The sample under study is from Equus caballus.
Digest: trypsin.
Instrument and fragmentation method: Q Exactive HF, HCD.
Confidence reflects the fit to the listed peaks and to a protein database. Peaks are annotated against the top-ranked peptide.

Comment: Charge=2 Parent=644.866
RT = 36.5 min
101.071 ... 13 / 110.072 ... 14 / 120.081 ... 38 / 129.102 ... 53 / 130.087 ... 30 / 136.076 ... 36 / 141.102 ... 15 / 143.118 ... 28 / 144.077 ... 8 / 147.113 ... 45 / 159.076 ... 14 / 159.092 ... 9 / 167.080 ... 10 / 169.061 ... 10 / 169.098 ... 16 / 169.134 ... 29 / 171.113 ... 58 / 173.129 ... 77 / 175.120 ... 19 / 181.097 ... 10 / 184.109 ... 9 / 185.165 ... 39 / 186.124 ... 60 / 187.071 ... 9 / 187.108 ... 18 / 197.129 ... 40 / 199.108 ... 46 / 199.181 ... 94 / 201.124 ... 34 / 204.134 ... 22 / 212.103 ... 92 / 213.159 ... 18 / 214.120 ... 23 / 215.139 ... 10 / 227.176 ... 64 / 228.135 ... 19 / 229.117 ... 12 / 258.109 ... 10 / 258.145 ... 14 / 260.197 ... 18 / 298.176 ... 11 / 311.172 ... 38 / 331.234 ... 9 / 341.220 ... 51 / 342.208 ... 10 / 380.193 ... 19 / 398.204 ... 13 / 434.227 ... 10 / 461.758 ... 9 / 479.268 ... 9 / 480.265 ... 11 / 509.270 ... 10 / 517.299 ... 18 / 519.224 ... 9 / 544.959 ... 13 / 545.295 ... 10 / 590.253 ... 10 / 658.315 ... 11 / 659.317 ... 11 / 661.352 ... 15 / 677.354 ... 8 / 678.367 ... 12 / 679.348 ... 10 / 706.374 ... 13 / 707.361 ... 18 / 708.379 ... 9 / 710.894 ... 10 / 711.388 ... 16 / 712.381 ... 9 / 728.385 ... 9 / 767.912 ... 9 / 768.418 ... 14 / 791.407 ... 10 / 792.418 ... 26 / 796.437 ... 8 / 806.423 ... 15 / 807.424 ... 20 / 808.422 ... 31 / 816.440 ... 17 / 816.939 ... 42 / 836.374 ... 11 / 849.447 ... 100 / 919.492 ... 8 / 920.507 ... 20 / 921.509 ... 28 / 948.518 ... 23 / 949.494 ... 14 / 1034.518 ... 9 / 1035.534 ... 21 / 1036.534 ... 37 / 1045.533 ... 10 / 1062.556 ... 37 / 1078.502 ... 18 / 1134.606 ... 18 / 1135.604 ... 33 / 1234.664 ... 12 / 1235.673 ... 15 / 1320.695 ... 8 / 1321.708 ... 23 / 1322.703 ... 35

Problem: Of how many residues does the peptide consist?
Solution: Residue count: 11.

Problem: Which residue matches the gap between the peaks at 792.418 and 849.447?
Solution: A gap of 57.029 fits glycine (G), residue mass 57.021.

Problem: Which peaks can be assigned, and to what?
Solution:
147.11	y1 +K
260.20	y2 +L
331.23	y3 +A
517.30	y4 +E[Carbamidomethyl]
792.42	y6 +FQ
849.45	y7 +G
948.52	y8 +V
1062.56	y9 +N
227.18	b2 +LL
341.22	b3 +N
129.10	y1-H2O
130.09	y1-NH3
1045.53	y9-NH3
199.18	a2
101.07	imm(Q)
120.08	imm(F)

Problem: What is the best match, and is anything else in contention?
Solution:
1. LLNVGFQE[Carbamidomethyl]ALK	good

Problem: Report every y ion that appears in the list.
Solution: y1, y2, y3, y4, y6, y7, y8 and y9.

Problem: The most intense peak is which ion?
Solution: That's y7 at m/z 849.447, in other words the last 7 residues (GFQEALK), charge 1+.

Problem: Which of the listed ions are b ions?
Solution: b2 and b3.